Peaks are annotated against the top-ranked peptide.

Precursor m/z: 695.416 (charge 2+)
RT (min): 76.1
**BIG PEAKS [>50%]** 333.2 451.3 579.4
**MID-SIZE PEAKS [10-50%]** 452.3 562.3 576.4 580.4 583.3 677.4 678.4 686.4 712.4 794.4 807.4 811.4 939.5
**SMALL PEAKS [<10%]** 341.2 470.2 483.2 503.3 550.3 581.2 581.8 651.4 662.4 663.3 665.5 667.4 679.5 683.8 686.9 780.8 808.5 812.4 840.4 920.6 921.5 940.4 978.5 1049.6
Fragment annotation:
- 341.2: b3
- 451.3: y1
- 470.2: b4
- 562.3: y2-NH3
- 579.4: y2
- 580.4: y2 M+1
- 581.8: y7++
- 583.3: b5
- 678.4: y3
- 679.5: y3 M+1
- 686.4: p-H2O++
- 712.4: b6
- 794.4: b7-NH3
- 807.4: y4
- 808.5: y4 M+1
- 811.4: b7
- 812.4: b7 M+1
- 920.6: y5
- 939.5: b8
- 940.4: b8 M+1
- 1049.6: y6
Rank 1: NLLELEVQK[TMTpro]
P(correct): 99%
Other possibilities: nothing close
Intensity explained: 57%
Cleavages seen: 7 of 8
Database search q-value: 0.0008
Protein: Outer kinetochore KNL1 complex subunit KNL1 (KNL1, Q8NG31)
Residues: 2098-2106
Taxon: Homo sapiens
Precursor neutral mass: 1388.817 Da
Residues the ladder does not order: N1-L2

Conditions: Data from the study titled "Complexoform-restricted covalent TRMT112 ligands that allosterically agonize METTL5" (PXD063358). Sample organism: Homo sapiens. Experimental condition: strain: Ramos; material: cells; extract: streptavidin enrichment of probe-labelled proteins (protein-directed ABPP); method: TMT multiplex, MS3, Orbitrap; multiplexed conditions: DMSO or competitors FWG-1A, FWG-1B, FWG-2A, FWG-2B (50 µM, 3 h) followed by alkyne probes FWG-3A, FWG-3B, FWG-4A, FWG-4B (10 µM, 1 h); fraction: 05. Protease for the digest: trypsin. The method of fragmentation was CID. Fragment m/z values are accurate only to about 0.5.